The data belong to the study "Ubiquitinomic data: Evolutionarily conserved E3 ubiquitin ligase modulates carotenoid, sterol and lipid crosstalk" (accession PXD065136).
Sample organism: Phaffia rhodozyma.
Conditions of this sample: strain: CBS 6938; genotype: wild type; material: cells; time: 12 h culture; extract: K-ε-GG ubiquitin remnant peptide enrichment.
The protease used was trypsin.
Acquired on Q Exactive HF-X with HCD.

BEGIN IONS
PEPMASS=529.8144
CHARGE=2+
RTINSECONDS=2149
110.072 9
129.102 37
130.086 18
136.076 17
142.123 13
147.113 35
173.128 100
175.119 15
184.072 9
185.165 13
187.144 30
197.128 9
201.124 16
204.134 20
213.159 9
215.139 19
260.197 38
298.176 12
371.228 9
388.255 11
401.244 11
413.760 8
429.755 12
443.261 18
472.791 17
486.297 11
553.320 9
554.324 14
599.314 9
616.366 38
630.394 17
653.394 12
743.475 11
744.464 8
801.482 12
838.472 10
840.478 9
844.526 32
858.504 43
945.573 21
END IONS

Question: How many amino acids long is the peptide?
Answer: Residue count: 8.

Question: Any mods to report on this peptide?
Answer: Yes, the following: a diglycine remnant of ubiquitin on K3.

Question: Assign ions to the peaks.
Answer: 147.113 is y(1), 260.197 is y(2), 616.366 is y(5), 858.504 is y(6), 429.755 is y(6) 2+, 486.297 is y(7) 2+, 201.124 is b(2), 443.261 is b(3), 129.102 is y(1)-H2O, 130.086 is y(1)-NH3, 371.228 is y(3)-H2O, 173.128 is a(2), 599.314 is K[+114.0429]NIE internal

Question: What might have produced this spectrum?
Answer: SLK[+114.0429]NIELK
Conf.: 99%

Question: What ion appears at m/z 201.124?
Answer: The ion b(2) gives the peak at m/z 201.124; it corresponds to the first 2 residues (SL), charge 1+.